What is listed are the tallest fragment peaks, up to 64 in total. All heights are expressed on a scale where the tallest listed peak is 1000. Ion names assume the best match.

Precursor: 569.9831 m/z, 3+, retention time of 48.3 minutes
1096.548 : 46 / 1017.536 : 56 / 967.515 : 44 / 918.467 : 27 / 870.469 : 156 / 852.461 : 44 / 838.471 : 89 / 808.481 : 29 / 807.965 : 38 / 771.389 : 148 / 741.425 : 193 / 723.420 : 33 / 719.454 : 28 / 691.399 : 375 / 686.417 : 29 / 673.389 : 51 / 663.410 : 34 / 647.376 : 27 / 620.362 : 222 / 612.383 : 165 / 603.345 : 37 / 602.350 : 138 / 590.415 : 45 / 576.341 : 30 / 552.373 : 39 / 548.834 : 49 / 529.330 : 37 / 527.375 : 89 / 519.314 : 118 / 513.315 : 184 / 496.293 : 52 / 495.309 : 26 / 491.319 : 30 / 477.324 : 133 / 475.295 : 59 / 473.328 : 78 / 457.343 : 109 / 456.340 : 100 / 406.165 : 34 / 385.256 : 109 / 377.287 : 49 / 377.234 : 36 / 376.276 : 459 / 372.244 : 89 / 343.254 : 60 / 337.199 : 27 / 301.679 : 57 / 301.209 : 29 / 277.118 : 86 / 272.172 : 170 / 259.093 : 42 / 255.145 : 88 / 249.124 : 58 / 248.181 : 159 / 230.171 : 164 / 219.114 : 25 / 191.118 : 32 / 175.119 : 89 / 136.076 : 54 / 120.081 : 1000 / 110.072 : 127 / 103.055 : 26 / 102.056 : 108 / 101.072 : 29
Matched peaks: y1 (175.12) | y2 (272.17) | y3 (385.26) | y4 (513.32) | y5 (612.38) | y6 (741.43) | y7 (870.47) | y8 (1017.54) | b1 (301.21) | b2 (372.24) | b3 (519.31) | b4 (620.36) | b5 (691.40) | b6 (838.47) | b7 (967.52) | b8 (1096.55) | y2-NH3 (255.15) | y4-NH3 (496.29) | y6-H2O (723.42) | y7-H2O (852.46) | b4-H2O (602.35) | b5-H2O (673.39) | a3 (491.32) | AF-CO internal (191.12) | AF internal (219.11) | FT internal (249.12) | EE internal (259.09) | FE internal (277.12) | FEE internal (406.17) | imm. Q (101.07) | imm. E (102.06) | imm. F (120.08) | cleaved tag (230.17)
Leading candidate: (+229.16)-AAFTAFEEVQLPR (almost certain, 99%)
PTMs: a TMT 6/10/11-plex tag on the N-terminus; Elemental formula: C76[13C]4H123N18[15N]O22; Precursor error: +4.7 ppm; Cleavages seen: 12 of 12; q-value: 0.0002; Source protein: Uncharacterized protein RGD1310931_predicted (Ccdc124, A6K9Y9); Organism: Rattus norvegicus

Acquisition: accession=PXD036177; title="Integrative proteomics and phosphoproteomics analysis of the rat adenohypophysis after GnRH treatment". Organism(s): Rattus norvegicus. Recorded for this sample: material: adenohypophysis; multiplexed conditions: negative control and GnRH (gonadorelin) treated. Cleavage enzyme: trypsin. Instrument: Q Exactive HF; fragmentation: HCD.